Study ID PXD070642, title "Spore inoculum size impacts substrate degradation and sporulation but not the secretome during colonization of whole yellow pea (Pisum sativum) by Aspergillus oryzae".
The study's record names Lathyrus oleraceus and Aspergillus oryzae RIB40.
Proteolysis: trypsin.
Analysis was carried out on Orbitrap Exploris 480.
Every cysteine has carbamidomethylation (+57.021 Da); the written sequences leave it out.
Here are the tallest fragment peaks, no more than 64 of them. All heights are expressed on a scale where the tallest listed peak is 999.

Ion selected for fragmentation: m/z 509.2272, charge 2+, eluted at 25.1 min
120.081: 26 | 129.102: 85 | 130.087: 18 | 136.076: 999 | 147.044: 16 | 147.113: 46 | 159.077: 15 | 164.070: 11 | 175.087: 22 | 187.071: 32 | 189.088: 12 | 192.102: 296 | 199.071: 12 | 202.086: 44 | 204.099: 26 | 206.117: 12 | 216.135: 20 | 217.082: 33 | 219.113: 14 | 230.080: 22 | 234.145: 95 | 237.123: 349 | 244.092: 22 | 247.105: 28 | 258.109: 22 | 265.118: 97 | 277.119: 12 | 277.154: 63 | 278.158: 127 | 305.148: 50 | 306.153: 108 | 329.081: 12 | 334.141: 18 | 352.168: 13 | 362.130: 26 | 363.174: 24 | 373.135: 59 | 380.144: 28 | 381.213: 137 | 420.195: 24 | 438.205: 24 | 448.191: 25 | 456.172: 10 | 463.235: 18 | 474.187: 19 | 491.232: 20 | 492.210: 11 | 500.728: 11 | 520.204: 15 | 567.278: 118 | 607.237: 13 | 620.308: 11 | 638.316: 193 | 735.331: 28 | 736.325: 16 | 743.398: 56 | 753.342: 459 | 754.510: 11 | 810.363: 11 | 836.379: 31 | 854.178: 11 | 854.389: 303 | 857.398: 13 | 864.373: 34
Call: YTDAGEFSK - 99%
Chemical formula: C45H64N10O17
Monoisotopic mass: 1016.4451 Da
Mass error: -5.1 ppm
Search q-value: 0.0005
Taxon: Aspergillus oryzae
Annotation:
120.081: 26 imm(F) | 129.102: 85 y1-H2O+ | 130.087: 18 y1-NH3+ | 136.076: 999 imm(Y) | 147.044: 16 none | 147.113: 46 y1+ | 159.077: 15 int DA-CO | 164.070: 11 none | 175.087: 22 none | 187.071: 32 int DA | 189.088: 12 int TD-CO | 192.102: 296 none | 199.071: 12 int TD-H2O | 202.086: 44 none | 204.099: 26 none | 206.117: 12 none | 216.135: 20 y2-H2O+ | 217.082: 33 int TD | 219.113: 14 none | 230.080: 22 none | 234.145: 95 y2+ | 237.123: 349 a2+ | 244.092: 22 int DAG | 247.105: 28 b2-H2O+ | 258.109: 22 int AGE | 265.118: 97 b2+ | 277.119: 12 int EF | 277.154: 63 none | 278.158: 127 none | 305.148: 50 none | 306.153: 108 none | 329.081: 12 none | 334.141: 18 int GEF | 352.168: 13 none | 362.130: 26 none | 363.174: 24 none | 373.135: 59 int DAGE | 380.144: 28 b3+ | 381.213: 137 y3+ | 420.195: 24 none | 438.205: 24 none | 448.191: 25 none | 456.172: 10 none | 463.235: 18 none | 474.187: 19 none | 491.232: 20 none | 492.210: 11 none | 500.728: 11 none | 520.204: 15 none | 567.278: 118 y5+ | 607.237: 13 none | 620.308: 11 y6-H2O+ | 638.316: 193 y6+ | 735.331: 28 y7-H2O+ | 736.325: 16 none | 743.398: 56 none | 753.342: 459 y7+ | 754.510: 11 none | 810.363: 11 none | 836.379: 31 y8-H2O+ | 854.178: 11 none | 854.389: 303 y8+ | 857.398: 13 none | 864.373: 34 none